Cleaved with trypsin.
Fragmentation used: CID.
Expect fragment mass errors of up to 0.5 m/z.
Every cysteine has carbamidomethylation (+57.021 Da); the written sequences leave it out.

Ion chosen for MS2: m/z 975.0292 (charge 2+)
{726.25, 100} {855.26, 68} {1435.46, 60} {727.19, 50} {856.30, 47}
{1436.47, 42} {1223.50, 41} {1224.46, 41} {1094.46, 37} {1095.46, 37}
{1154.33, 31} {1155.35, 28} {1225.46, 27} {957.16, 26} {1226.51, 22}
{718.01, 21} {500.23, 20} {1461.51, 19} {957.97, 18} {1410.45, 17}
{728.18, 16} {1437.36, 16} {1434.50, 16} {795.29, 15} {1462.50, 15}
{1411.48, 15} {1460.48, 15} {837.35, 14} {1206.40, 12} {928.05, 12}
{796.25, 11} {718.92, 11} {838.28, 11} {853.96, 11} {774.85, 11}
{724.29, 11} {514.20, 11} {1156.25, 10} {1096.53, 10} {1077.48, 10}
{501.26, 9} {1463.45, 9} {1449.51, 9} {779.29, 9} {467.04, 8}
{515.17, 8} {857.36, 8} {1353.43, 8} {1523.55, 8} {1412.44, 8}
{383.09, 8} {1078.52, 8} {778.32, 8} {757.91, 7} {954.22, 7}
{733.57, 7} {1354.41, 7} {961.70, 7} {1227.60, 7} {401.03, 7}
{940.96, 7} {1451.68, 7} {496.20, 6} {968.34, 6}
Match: LNVVLGGAAWLEPEPIDR (prob. 99%)
Calculated monoisotopic mass: 1948.0418 Da; Error: +1.0 ppm; Precursor neutral mass: 1948.044 Da
Ion assignments: y4 (500.23), y4 iso1 (501.26), b8 (724.29), y6 (726.25), y6 iso1 (727.19), b9-NH3 (778.32), b9 (795.29), y7-H2O (837.35), y7 (855.26), y7 iso1 (856.30), y8 (968.34), b11-NH3 (1077.48), b11-NH3 iso1 (1078.52), b11 (1094.46), y9 (1154.33), y9 iso1 (1155.35), b12-NH3 (1206.40), b12 (1223.50), y10 (1225.46), y10 iso1 (1226.51), y12 (1353.43), y12 iso1 (1354.41), y13 (1410.45), y13 iso1 (1411.48), b14 (1449.51), y14 (1523.55)